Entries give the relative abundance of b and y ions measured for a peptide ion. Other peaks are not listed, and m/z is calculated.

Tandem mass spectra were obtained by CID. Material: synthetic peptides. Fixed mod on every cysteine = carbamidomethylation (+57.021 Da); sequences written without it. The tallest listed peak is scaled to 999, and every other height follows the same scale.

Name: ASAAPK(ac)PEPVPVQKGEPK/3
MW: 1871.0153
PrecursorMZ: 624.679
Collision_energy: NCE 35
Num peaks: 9
230.114 20 b3
301.151 80 b4
441.756 20 y8++
568.309 20 b6
652.864 60 y12++
737.917 10 y13++
786.443 999 y14++
821.962 60 y15++
857.480 60 y16++

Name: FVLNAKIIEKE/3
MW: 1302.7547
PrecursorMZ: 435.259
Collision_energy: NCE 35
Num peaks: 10
247.144 100 b2
316.187 10 y5++
405.198 20 y3
415.753 60 y7++
472.774 70 y8++
518.282 20 y4
529.316 999 y9++
545.308 20 b5
578.858 230 b10++
631.366 20 y5

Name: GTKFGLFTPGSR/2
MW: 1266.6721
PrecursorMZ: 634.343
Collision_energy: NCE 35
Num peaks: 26
262.151 20 y2
287.171 90 b3
302.676 210 b6++
332.674 30 y6++
376.211 30 b7++
389.216 40 y7++
416.225 669 y4
417.727 10 y8++
434.240 330 b4
475.261 20 b9++
491.261 120 b5
503.771 60 b10++
517.273 440 y5
547.287 50 b11++
555.309 390 y10++
604.345 390 b6
605.833 180 y11++
664.341 839 y6
751.414 240 b7
777.425 190 y7
834.447 999 y8
852.461 260 b8
949.514 20 b9
981.515 819 y9
1006.536 60 b10
1093.568 20 b11

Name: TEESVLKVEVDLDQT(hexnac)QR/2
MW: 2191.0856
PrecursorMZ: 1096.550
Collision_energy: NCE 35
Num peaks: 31
360.140 70 b3
447.172 40 b4
546.241 110 b5
557.803 20 b10++
607.305 100 y3
615.317 10 b11++
659.325 170 b6
703.344 40 y10++
729.372 10 b13++
735.363 809 y4
787.420 130 b7
823.933 130 y12++
850.390 300 y5
886.488 709 b8
916.984 50 y14++
963.474 959 y6
981.505 410 y15++
1009.494 60 b16++
1015.531 490 b9
1046.026 60 y16++
1078.501 759 y7
1114.599 310 b10
1177.570 310 y8
1229.626 899 b11
1306.612 659 y9
1342.710 110 b12
1405.681 480 y10
1457.737 999 b13
1533.776 260 y11
1585.796 100 b14
1646.859 120 y12

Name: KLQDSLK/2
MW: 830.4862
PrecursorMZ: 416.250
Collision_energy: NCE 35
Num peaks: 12
147.113 193 y1
242.186 97 b2
260.197 32 y2
347.229 806 y3
352.203 64 y6++
370.245 97 b3
462.256 97 y4
485.272 612 b4
572.304 97 b5
590.314 516 y5
685.388 387 b6
703.398 999 y6